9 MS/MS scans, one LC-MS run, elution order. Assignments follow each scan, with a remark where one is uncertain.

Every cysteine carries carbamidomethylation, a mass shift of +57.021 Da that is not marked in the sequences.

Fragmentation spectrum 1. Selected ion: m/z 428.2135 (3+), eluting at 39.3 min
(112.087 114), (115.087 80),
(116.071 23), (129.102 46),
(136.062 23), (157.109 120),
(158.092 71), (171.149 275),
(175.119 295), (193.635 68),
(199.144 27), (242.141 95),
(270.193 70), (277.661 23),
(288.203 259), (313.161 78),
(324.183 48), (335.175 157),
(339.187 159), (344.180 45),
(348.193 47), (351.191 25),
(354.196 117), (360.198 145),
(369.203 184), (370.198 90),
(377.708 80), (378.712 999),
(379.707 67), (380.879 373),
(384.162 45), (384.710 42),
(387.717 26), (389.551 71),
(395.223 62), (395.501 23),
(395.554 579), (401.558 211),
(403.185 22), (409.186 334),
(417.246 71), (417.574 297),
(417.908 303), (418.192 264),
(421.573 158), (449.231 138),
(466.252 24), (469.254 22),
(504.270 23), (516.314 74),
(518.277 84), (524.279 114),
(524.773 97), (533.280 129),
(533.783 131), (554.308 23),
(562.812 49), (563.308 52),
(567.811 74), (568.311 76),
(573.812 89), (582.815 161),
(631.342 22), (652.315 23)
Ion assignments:
| m/z | ion |
|---|---|
| 175.119 | y1 +R |
| 288.203 | y2 +I |
| 417.246 | y3 +E |
| 516.314 | y4 +V |
| 631.342 | y5 +D |
| 157.109 | b2++ +RR |
| 384.162 | b6++ |
| 158.092 | y1-NH3 |
| 270.193 | y2-H2O |
| 242.141 | b4-H3PO4++ |
| 277.661 | b5-H3PO4++ |
| 335.175 | b6-H3PO4++ |
| 384.710 | b7-H3PO4++ |
| 449.231 | b8-H3PO4++ |
| 395.554 | parent-H3PO4+++ |
| 112.087 | imm R-NH3 |
Best match: RRTS[Phospho]ADVEIR
Assignment confidence: moderate
Competing matches: RRT[Phospho]SADVEIR, very weak
Taxon: Homo sapiens

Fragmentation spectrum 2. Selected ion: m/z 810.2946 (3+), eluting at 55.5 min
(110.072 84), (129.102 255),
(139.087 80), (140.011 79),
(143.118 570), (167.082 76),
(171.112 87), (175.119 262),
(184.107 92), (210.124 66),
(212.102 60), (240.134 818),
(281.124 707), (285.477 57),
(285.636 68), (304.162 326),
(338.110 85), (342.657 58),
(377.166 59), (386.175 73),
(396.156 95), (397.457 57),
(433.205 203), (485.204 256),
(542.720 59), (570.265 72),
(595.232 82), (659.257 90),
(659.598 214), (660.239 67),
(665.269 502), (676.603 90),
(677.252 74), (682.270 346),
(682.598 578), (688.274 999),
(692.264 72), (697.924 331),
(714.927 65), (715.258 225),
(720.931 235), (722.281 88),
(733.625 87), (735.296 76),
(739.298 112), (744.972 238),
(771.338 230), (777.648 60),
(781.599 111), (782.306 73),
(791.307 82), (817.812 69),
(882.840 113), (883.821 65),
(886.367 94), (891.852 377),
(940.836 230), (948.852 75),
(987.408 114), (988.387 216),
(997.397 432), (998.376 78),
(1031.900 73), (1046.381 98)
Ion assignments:
| m/z | ion |
|---|---|
| 175.119 | y1 +R |
| 304.162 | y2 +E |
| 433.205 | y3 +E |
| 570.265 | y4 +H |
| 285.636 | y4++ |
| 342.657 | y5++ +N |
| 771.338 | y6 +S |
| 386.175 | y6++ |
| 886.367 | y7 +D |
| 883.821 | y15++ |
| 940.836 | y16++ +N |
| 1046.381 | y18++ +PN |
| 697.924 | y18+++ |
| 171.112 | b2 +GL |
| 338.110 | b3 +S[Phospho] |
| 377.166 | y6-H2O++ |
| 485.204 | y8-H3PO4++ |
| 542.720 | y9-H3PO4++ |
| 791.307 | y14-H3PO4++ |
| 891.852 | y16-H3PO4++ |
| 997.397 | y18-H3PO4++ |
| 240.134 | b3-H3PO4 |
| 143.118 | a2 |
| 184.107 | internal PN-CO |
| 212.102 | internal PN |
| 110.072 | imm H |
Best match: GLS[Phospho]PNNSGHDSTDT[Phospho]DSNHEER
Assignment confidence: weak
Competing matches: GLS[Phospho]PNNSGHDS[Phospho]TDTDSNHEER, very weak; GLS[Phospho]PNNSGHDST[Phospho]DTDSNHEER, very weak; GLS[Phospho]PNNS[Phospho]GHDSTDTDSNHEER, very weak
Taxon: Homo sapiens

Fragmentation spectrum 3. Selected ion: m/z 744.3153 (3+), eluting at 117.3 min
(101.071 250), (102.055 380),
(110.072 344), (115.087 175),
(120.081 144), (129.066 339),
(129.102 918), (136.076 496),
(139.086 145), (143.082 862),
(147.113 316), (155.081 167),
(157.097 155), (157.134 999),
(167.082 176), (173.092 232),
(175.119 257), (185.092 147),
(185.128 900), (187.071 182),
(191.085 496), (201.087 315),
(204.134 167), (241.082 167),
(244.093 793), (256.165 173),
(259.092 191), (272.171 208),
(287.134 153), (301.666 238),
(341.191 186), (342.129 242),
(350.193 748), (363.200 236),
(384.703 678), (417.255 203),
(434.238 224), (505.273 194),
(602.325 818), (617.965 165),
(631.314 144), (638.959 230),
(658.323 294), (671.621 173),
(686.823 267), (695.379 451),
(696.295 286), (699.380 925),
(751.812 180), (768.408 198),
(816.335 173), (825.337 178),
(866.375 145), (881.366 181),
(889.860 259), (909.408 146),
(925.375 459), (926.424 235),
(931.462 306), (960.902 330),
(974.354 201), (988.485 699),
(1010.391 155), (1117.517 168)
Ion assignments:
| m/z | ion |
|---|---|
| 175.119 | y1 +R |
| 363.200 | y3 +ST |
| 434.238 | y4 +A |
| 505.273 | y5 +A |
| 602.325 | y6 +P |
| 301.666 | y6++ |
| 699.380 | y7 +P |
| 350.193 | y7++ |
| 866.375 | y8 +S[Phospho] |
| 129.066 | b2 +GA |
| 244.093 | b3 +D |
| 341.191 | y7-H2O++ |
| 768.408 | y8-H3PO4 |
| 384.703 | y8-H3PO4++ |
| 931.462 | y9-H3PO4 |
| 988.485 | y10-H3PO4 |
| 1117.517 | y11-H3PO4 |
| 658.323 | y13-H3PO4++ |
| 686.823 | y14-H3PO4++ |
| 101.071 | a2 |
| 115.087 | internal AA-CO |
| 143.082 | internal AA |
| 155.081 | internal GP |
| 187.071 | internal AD |
| 102.055 | imm E |
| 136.076 | imm Y |
Best match: GADAGSSGGTGPTEGYS[Phospho]PPAASTR
Assignment confidence: very strong
Error: +2.9 ppm; Matched intensity: 49%; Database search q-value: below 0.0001; Taxon: Homo sapiens; Order taken from the database: G1-A2, A4-Y16, S22-T23

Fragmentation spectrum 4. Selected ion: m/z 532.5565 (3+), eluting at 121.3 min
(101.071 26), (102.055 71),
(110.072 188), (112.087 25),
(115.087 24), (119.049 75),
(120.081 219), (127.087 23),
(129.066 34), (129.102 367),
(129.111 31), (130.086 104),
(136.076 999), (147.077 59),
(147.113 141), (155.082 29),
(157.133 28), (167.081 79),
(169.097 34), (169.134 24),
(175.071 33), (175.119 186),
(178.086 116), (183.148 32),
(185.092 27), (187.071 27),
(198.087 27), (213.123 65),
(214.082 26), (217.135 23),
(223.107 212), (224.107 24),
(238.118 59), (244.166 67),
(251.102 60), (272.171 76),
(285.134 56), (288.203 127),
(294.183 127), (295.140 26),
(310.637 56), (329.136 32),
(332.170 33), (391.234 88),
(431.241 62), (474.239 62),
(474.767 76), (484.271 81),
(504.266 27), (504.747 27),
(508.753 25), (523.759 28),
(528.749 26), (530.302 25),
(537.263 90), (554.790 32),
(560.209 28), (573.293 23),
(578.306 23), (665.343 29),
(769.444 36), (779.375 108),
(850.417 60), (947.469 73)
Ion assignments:
| m/z | ion |
|---|---|
| 147.113 | y1 +K |
| 294.183 | y2 +F |
| 431.241 | y3 +H |
| 578.306 | y4 +F |
| 665.343 | y5 +S |
| 779.375 | y6 +N |
| 850.417 | y7 +A |
| 947.469 | y8 +P |
| 474.239 | y8++ |
| 251.102 | b2 +YS |
| 129.102 | y1-H2O |
| 130.086 | y1-NH3 |
| 508.753 | y9-H3PO4++ |
| 537.263 | y10-H3PO4++ |
| 223.107 | a2 |
| 147.077 | internal SS-CO |
| 169.097 | internal PA |
| 175.071 | internal SS |
| 285.134 | internal FH |
| 110.072 | imm H |
| 120.081 | imm F |
| 136.076 | imm Y |
Best match: YSSSGS[Phospho]PANSFHFK
Assignment confidence: very strong
Error: +1.5 ppm; Matched intensity: 61%; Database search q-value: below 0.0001; Taxon: Homo sapiens; Order taken from the database: Y1-S2, S3-S6

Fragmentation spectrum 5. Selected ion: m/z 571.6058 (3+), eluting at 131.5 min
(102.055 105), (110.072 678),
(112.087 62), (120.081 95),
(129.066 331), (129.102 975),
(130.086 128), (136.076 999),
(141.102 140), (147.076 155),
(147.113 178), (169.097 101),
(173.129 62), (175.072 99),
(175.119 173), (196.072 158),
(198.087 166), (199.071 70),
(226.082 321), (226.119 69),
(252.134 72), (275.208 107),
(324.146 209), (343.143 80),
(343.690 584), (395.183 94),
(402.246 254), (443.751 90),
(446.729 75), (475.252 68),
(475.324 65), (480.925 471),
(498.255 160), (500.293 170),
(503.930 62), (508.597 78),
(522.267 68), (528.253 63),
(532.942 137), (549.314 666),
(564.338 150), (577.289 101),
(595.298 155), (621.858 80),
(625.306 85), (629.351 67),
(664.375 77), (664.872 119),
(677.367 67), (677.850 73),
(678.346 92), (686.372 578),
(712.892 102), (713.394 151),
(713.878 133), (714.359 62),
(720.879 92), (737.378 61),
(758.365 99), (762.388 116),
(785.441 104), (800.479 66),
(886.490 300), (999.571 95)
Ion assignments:
| m/z | ion |
|---|---|
| 175.119 | y1 +R |
| 402.246 | y3 +IN |
| 549.314 | y4 +F |
| 686.372 | y5 +H |
| 343.690 | y5++ |
| 785.441 | y6 +V |
| 886.490 | y7 +T |
| 443.751 | y7++ |
| 999.571 | y8 +I |
| 500.293 | y8++ |
| 564.338 | y9++ +K |
| 621.858 | y10++ +D |
| 175.072 | b2 +SS |
| 677.367 | y11-H2O++ |
| 720.879 | y12-H3PO4++ |
| 147.076 | a2 |
| 102.055 | imm E |
| 110.072 | imm H |
| 112.087 | imm R-NH3 |
| 120.081 | imm F |
Best match: SSS[Phospho]EDKITVHFINR
Assignment confidence: strong
Error: +1.5 ppm; Matched intensity: 39%; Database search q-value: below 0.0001; Taxon: Homo sapiens; Order taken from the database: S3-E4, I12-N13

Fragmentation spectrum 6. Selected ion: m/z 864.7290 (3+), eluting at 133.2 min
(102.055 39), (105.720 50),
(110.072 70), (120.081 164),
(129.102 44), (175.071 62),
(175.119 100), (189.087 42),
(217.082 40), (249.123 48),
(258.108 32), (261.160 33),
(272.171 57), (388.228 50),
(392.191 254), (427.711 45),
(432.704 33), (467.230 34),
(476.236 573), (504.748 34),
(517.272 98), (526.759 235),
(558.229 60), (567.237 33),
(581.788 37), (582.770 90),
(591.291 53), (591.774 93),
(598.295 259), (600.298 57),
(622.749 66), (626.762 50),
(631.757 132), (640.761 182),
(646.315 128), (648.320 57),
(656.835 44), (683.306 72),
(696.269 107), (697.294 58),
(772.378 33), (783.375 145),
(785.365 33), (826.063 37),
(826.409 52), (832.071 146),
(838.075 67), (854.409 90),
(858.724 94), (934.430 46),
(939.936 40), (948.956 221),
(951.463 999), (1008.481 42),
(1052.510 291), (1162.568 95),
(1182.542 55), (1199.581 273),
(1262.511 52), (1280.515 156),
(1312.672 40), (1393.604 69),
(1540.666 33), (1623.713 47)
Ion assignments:
| m/z | ion |
|---|---|
| 175.119 | y1 +R |
| 388.228 | y3 +NV |
| 517.272 | y4 +E |
| 646.315 | y5 +E |
| 783.375 | y6 +H |
| 392.191 | y6++ |
| 854.409 | y7 +A |
| 427.711 | y7++ |
| 951.463 | y8 +P |
| 476.236 | y8++ |
| 1052.510 | y9 +T |
| 526.759 | y9++ |
| 1199.581 | y10 +F |
| 600.298 | y10++ |
| 1312.672 | y11 +I |
| 656.835 | y11++ |
| 948.956 | y17++ |
| 189.087 | b2 +TS |
| 696.269 | b6 |
| 1280.515 | b12 |
| 640.761 | b12++ |
| 1393.604 | b13 +I |
| 1540.666 | b14 +F |
| 934.430 | y8-NH3 |
| 467.230 | y8-H2O++ |
| 591.291 | y10-H2O++ |
| 258.108 | b3-H3PO4 |
| 598.295 | b6-H3PO4 |
| 567.237 | b11-H2O++ |
| 1182.542 | b12-H3PO4 |
| 1262.511 | b12-H2O |
| 591.774 | b12-H3PO4++ |
| 631.757 | b12-H2O++ |
| 648.320 | b13-H3PO4++ |
| 1623.713 | b15-H2O |
| 772.378 | b15-H3PO4++ |
| 832.071 | parent-H3PO4+++ |
| 858.724 | parent-H2O+++ |
| 175.071 | internal SS |
| 217.082 | internal SE |
| 249.123 | internal FT |
| 261.160 | internal IF |
| 102.055 | imm E |
| 110.072 | imm H |
| 120.081 | imm F |
Best match: TSS[Phospho]PRSPPSSSEIFTPAHEENVR
Assignment confidence: weak
Competing matches: TSSPRS[Phospho]PPSSSEIFTPAHEENVR, weak; TS[Phospho]SPRSPPSSSEIFTPAHEENVR, very weak
Taxon: Homo sapiens

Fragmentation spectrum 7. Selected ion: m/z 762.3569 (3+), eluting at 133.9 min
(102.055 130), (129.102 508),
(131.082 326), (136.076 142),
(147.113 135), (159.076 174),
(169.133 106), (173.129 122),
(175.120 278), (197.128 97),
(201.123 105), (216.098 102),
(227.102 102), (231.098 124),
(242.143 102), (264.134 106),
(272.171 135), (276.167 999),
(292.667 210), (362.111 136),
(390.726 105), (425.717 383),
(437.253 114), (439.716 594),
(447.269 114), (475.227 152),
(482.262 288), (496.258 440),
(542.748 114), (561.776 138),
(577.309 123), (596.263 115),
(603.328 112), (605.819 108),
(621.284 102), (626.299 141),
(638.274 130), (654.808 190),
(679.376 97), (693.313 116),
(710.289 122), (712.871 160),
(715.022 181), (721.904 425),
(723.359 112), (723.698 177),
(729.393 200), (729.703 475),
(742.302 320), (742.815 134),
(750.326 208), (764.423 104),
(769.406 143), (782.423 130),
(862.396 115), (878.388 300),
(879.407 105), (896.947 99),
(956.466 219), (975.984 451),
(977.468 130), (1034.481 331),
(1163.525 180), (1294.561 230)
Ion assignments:
| m/z | ion |
|---|---|
| 175.120 | y1 +R |
| 276.167 | y2 +T |
| 621.284 | y5 +ETD |
| 750.326 | y6 +E |
| 878.388 | y7 +Q |
| 1034.481 | y9 +GV |
| 1163.525 | y10 +E |
| 1294.561 | y11 +M |
| 439.716 | b7++ |
| 496.258 | b8++ +I |
| 561.776 | b9++ +M |
| 626.299 | b10++ +E |
| 654.808 | b11++ +G |
| 242.143 | b4-H3PO4++ |
| 292.667 | b5-H3PO4++ |
| 390.726 | b7-H3PO4++ |
| 447.269 | b8-H3PO4++ |
| 577.309 | b10-H3PO4++ |
| 605.819 | b11-H3PO4++ |
| 956.466 | b17-H3PO4++ |
| 729.703 | parent-H3PO4+++ |
| 169.133 | internal PV-CO |
| 197.128 | internal PV |
| 231.098 | internal ET |
| 102.055 | imm E |
Best match: RRTS[Phospho]TPVIMEGVQEETDTR
Assignment confidence: weak
Competing matches: RRTST[Phospho]PVIMEGVQEETDTR, very weak; RRT[Phospho]STPVIMEGVQEETDTR, very weak
Taxon: Homo sapiens

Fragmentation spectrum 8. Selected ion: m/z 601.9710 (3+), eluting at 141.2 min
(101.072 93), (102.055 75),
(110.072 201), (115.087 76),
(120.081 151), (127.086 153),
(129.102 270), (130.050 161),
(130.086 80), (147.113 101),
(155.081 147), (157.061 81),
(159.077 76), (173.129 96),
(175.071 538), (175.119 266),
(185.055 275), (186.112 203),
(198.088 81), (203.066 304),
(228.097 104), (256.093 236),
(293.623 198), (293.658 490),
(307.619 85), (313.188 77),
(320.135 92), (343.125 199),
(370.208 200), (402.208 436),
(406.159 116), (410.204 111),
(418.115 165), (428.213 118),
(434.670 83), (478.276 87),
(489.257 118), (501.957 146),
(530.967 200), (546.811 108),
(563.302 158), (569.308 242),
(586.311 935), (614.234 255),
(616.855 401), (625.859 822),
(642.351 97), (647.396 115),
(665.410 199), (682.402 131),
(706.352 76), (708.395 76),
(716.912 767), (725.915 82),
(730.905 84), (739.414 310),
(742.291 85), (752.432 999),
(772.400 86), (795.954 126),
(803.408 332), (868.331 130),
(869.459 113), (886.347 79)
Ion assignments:
| m/z | ion |
|---|---|
| 175.119 | y1 +R |
| 489.257 | y3 +WQ |
| 586.311 | y4 +P |
| 293.658 | y4++ |
| 869.459 | y7 +PSV |
| 625.859 | y10++ +PRK |
| 682.402 | y11++ +L |
| 203.066 | b2 +DS |
| 616.855 | y10-H2O++ |
| 716.912 | y12-H3PO4++ |
| 752.432 | y13-H3PO4++ |
| 795.954 | y14-H3PO4++ |
| 185.055 | b2-H2O |
| 256.093 | b3-H2O |
| 343.125 | b4-H3PO4 |
| 175.071 | a2 |
| 569.308 | parent-H3PO4+++ |
| 159.077 | internal SA |
| 313.188 | internal KPS |
| 665.410 | internal PRKPSV |
| 101.072 | imm Q |
Best match: DSAS[Phospho]LPRKPSVPWQR
Assignment confidence: very strong
Error: +4.6 ppm; Matched intensity: 55%; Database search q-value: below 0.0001; Taxon: Homo sapiens; Order taken from the database: D1-S2, A3-S4, P6-K8, P9-V11, W13-Q14

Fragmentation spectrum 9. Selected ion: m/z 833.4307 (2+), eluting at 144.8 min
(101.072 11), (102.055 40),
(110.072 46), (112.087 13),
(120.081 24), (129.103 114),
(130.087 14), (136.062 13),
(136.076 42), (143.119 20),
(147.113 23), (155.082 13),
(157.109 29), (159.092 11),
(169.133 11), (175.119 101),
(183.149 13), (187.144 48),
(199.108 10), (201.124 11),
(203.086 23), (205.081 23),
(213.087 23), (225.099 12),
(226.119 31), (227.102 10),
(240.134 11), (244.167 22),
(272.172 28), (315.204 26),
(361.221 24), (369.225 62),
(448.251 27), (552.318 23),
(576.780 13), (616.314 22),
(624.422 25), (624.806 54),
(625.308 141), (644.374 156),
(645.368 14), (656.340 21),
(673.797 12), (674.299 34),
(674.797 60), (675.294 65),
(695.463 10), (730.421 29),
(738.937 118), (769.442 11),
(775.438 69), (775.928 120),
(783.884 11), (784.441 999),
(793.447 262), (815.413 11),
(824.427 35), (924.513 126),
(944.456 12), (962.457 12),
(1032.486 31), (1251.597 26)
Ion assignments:
| m/z | ion |
|---|---|
| 175.119 | y1 +R |
| 361.221 | y3 +SV |
| 448.251 | y4 +S |
| 644.374 | y6 +PV |
| 624.422 | b5 |
| 695.463 | b6 +A |
| 157.109 | y1-H2O |
| 944.456 | y9-H3PO4 |
| 1251.597 | y11-NH3 |
| 924.513 | b8-H3PO4 |
| 784.441 | parent-H3PO4++ |
| 824.427 | parent-H2O++ |
| 101.072 | imm Q |
| 112.087 | imm R-NH3 |
Best match: RQILIACS[Phospho]PVSSVR
Assignment confidence: strong
Error: +2.1 ppm; Matched intensity: 46%; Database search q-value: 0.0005; Taxon: Homo sapiens; Order taken from the database: R1-I5, C7-S8, P9-V10, S12-V13

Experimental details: The sample originates from Homo sapiens. Conditions of this sample: health: multiple myeloma; strain: MM.1S; extract: phosphopeptide enrichment (Fe3+-IMAC). The proteins had been digested by trypsin. MS instrument: Q Exactive Plus | fragmentation: HCD.